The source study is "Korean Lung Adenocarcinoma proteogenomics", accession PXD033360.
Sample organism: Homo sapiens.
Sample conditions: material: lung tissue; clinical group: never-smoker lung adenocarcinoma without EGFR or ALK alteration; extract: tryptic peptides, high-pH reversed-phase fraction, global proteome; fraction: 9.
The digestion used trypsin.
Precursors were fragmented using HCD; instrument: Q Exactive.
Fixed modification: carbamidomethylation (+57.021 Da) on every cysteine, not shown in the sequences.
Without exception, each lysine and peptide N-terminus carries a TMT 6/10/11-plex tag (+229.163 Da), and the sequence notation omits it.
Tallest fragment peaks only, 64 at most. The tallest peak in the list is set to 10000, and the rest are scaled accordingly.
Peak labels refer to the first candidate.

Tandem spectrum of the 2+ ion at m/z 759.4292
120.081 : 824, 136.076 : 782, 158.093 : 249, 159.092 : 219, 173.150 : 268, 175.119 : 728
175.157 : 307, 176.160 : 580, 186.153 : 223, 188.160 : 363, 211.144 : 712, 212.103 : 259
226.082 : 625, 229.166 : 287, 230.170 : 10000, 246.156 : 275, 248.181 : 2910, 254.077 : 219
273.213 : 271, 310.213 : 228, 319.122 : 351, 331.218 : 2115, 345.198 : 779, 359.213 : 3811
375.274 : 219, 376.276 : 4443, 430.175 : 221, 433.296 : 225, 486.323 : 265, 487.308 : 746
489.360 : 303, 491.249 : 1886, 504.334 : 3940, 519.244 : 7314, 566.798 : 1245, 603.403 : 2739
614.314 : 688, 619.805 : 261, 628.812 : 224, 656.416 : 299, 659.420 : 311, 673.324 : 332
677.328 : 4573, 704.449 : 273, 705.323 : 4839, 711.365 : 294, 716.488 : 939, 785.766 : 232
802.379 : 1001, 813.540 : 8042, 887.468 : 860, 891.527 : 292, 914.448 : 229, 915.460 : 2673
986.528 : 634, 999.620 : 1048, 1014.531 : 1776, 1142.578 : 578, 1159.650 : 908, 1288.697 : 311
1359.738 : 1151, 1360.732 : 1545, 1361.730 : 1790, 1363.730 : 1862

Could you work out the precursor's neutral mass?
Computed: 1516.844 Da. Method: (m/z − 1.00728) × 2.

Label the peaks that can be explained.
376.276 y1; 504.334 y2; 603.403 y3; 716.488 y4; 813.540 y5; 999.620 y6; 1159.650 y7; 359.213 b1; 519.244 b2; 705.323 b3; 802.379 b4; 915.460 b5; 1014.531 b6; 1142.578 b7; 486.323 y2-18; 487.308 y2-17; 331.218 a1; 491.249 a2; 677.328 a3; 887.468 a5; 986.528 a6; 211.144 int. PL; 310.213 int. PLV; 159.092 imm(W); 230.170 intact tag

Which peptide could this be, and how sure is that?
ECWPLVQK (secure)